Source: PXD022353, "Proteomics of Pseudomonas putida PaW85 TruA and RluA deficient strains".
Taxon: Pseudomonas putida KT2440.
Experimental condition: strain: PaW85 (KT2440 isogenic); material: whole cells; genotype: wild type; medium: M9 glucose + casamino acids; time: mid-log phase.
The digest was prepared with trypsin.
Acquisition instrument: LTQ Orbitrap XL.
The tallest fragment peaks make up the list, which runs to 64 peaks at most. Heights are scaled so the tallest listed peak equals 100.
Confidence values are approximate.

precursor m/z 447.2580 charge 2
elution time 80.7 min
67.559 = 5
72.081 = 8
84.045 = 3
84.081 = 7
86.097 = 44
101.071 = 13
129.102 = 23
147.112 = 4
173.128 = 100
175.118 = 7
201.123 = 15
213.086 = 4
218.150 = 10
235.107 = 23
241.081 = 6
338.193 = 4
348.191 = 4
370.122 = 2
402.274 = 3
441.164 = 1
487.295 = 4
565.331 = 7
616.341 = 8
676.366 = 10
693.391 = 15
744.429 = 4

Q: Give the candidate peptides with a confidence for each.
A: SIQYALAK - near certain, 99%

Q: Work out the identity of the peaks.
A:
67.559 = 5 n/a
72.081 = 8 n/a
84.045 = 3 immonium Q-NH3
84.081 = 7 immonium K-NH3
86.097 = 44 immonium L/I
101.071 = 13 immonium Q
129.102 = 23 y1-H2O+
147.112 = 4 y1+
173.128 = 100 a2+
175.118 = 7 n/a
201.123 = 15 b2+
213.086 = 4 n/a
218.150 = 10 y2+
235.107 = 23 internal YA
241.081 = 6 n/a
338.193 = 4 n/a
348.191 = 4 internal YAL
370.122 = 2 n/a
402.274 = 3 y4+
441.164 = 1 n/a
487.295 = 4 n/a
565.331 = 7 y5+
616.341 = 8 n/a
676.366 = 10 b6+
693.391 = 15 y6+
744.429 = 4 n/a

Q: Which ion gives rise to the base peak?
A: m/z 173.128, ion a2+, the first 2 residues (SI), charge 1+, minus CO.

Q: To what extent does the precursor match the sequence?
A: Calculated m/z: 447.2582; error: -0.4 ppm.

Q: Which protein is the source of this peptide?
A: 5'-nucleotidase (PP_0094, Q88RN5), residues 24 to 31.

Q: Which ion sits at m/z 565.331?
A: The m/z 565.331 peak is y5+, meaning the last 5 residues (YALAK), charge 1+.